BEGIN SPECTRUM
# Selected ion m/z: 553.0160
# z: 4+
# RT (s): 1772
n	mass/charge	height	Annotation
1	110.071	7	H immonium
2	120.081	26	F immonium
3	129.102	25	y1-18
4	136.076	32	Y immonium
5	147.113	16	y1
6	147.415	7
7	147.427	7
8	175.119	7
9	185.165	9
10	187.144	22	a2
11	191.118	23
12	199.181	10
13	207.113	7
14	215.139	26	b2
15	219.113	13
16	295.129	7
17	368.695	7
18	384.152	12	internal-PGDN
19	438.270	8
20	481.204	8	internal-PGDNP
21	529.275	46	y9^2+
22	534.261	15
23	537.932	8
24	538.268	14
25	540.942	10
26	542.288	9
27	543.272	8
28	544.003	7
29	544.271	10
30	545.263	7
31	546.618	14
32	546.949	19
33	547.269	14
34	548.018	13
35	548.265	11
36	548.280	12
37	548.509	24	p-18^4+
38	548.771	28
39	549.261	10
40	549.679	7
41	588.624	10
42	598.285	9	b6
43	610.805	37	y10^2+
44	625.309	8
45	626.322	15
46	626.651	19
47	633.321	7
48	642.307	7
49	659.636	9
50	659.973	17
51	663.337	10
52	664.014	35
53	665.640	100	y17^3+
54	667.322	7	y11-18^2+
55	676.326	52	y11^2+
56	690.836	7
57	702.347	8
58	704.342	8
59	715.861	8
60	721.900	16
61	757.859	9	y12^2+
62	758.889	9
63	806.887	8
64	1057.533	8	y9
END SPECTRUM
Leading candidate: LTPGDNPYMYPEQSKGFHK [90%]
Chemical formula: C100H145N25O30S | Error: +1.8 ppm | Intensity explained: 47% | Bonds covered: 7 of 18

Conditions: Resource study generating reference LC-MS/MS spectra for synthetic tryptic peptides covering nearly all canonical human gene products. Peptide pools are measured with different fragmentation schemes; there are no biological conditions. The sample: run type: standard. Which fragmentation method? HCD. The sample consists of synthetic peptides.